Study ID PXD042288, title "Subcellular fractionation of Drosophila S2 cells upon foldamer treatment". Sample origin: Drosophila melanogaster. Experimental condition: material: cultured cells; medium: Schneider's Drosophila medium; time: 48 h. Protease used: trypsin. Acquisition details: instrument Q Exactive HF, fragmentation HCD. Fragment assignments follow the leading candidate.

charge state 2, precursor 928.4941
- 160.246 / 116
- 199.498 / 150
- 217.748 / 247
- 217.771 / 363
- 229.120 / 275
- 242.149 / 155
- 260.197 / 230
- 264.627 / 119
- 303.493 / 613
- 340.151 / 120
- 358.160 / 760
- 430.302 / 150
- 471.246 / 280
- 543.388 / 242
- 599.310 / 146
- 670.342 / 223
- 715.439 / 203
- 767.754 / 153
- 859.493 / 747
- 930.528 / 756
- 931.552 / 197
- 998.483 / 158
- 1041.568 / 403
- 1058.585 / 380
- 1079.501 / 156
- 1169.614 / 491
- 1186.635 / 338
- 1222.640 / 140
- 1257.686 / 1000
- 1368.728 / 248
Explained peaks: 229.120 b2, 242.149 internal LQ, 260.197 y2, 340.151 b3-H2O, 358.160 b3, 430.302 y4, 471.246 b4, 543.388 y5, 599.310 b5, 670.342 b6, 715.439 y7, 859.493 y9, 930.528 y10, 1041.568 y11-NH3, 1058.585 y11, 1169.614 y12-NH3, 1186.635 y12, 1257.686 y13, 1368.728 y14-NH3
Possible sequences:
1. LDELQAQQAGSGDIAVLK, confident, 99%
Mass error: +2.7 ppm; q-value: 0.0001; From protein: ADP-ribose glycohydrolase OARD1 (Targ1, Q8IPU1); Position in protein: 70-87; Species: Drosophila melanogaster; Residues the ladder does not order: L1-D2, G10-S11, G12-D13, A15-V16, L17-K18